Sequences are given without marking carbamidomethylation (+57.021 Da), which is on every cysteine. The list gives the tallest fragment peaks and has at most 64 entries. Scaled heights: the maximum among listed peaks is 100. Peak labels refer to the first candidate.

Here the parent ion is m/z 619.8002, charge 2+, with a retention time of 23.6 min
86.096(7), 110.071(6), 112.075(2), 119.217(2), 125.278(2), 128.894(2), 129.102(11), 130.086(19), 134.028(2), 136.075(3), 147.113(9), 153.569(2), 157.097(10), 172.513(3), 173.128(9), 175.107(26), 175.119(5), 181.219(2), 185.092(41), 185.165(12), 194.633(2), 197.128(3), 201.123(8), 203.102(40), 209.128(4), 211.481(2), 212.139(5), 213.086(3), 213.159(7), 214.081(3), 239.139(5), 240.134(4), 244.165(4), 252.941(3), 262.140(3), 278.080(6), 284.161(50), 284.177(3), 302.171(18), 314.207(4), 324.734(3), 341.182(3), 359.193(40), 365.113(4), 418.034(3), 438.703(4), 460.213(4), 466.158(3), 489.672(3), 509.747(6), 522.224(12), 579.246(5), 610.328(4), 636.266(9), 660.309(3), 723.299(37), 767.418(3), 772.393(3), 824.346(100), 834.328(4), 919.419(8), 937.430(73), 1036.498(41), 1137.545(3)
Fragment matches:
y1 +K	147.113
y2 +D	262.140
y3 +P	359.193
y4 +M[+31.9898]	522.224
y5 +N	636.266
y6 +S	723.299
y7 +T	824.346
y8 +L	937.430
y9 +V	1036.498
y10 +T	1137.545
b2 +TT	203.102
b3 +V	302.171
y1-H2O	129.102
y1-NH3	130.086
y3-H2O	341.182
y8-H2O	919.419
y8-H2O++	460.213
y9-H2O++	509.747
b2-H2O	185.092
b3-H2O	284.161
a2	175.107
int(TV-CO)	173.128
int(VL-CO)	185.165
int(TV)	201.123
int(PD)	213.086
int(VL)	213.159
int(NM[+31.9898])	278.080
int(TVL)	314.207
int(SNM[+31.9898])	365.113
int(TSNM[+31.9898])	466.158
immonium L/I	86.096
Best candidate: TTVLTSNM[+31.9898]PDK - 0.90
PTMs: dioxidation on M8 | Formula: C50H87N13O21S | Theoretical neutral mass: 1237.5860 Da | Precursor error: -0.1 ppm | Explained intensity: 85% | Bond coverage: 10 of 10 | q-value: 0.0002 | Precursor neutral mass: 1237.586 Da | Residues whose order the peaks leave open: none

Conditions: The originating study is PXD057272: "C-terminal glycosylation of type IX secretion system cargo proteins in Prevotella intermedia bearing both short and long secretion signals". The sample was taken from Prevotella intermedia ATCC 25611 = DSM 20706. The sample: strain: ATCC 25611; medium: brain-heart infusion and tryptic soy broth with hemin, vitamin K and cysteine; time: 24 h growth. The digestion used trypsin. What were the spectra measured on? Orbitrap Fusion Lumos.